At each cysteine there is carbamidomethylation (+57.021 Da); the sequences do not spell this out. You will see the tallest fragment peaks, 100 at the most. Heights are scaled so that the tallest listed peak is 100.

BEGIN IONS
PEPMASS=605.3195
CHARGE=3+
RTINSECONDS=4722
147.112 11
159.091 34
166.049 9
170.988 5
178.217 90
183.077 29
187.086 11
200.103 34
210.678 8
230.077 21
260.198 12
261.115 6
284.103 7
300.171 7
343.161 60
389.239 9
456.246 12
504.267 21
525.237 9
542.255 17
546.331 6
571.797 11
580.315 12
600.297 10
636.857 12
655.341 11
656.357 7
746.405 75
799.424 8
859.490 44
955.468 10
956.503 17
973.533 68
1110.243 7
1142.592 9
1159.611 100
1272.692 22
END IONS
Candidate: AQNDLIWNIK(gg)DELK [confident]
Modifications: a diglycine remnant of ubiquitin on K10; Formula: C80H128N22O26; Precursor error: -0.2 ppm; Explained intensity: 82%; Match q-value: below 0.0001; Source protein: Poly [ADP-ribose] polymerase 1 (PARP1, P09874)
Assignments: 147.112 (y1+); 159.091 (imm W); 183.077 (b2-NH3+); 200.103 (b2+); 230.077 (internal ND); 260.198 (y2+); 300.171 (internal IW); 343.161 (internal NDL); 389.239 (y3+); 456.246 (internal NDLI); 504.267 (y4+); 525.237 (b5-NH3+); 542.255 (b5+); 571.797 (y8-NH3++); 580.315 (y8++); 600.297 (internal IK(gg)DE); 636.857 (y9++); 655.341 (b6+); 656.357 (internal WNIK(gg)); 746.405 (y5+); 799.424 (y12-NH3++); 859.490 (y6+); 955.468 (b8+); 956.503 (y7-NH3+); 973.533 (y7+); 1142.592 (y8-NH3+); 1159.611 (y8+); 1272.692 (y9+)

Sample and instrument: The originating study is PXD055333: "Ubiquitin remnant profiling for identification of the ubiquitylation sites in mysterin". Sample organism: Homo sapiens. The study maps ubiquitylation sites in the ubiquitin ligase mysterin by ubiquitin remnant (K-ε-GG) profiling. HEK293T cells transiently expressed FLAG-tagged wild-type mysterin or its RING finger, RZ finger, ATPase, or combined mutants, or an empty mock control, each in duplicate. Conditions of this sample: strain: HEK293T; material: cells; genotype: mysterin RING finger and RZ finger mutant (H4014N/H4509A) overexpression; extract: K-ε-GG ubiquitin remnant peptide enrichment. The enzyme used for digestion was trypsin. How were the spectra acquired? On Orbitrap Fusion Lumos, using HCD.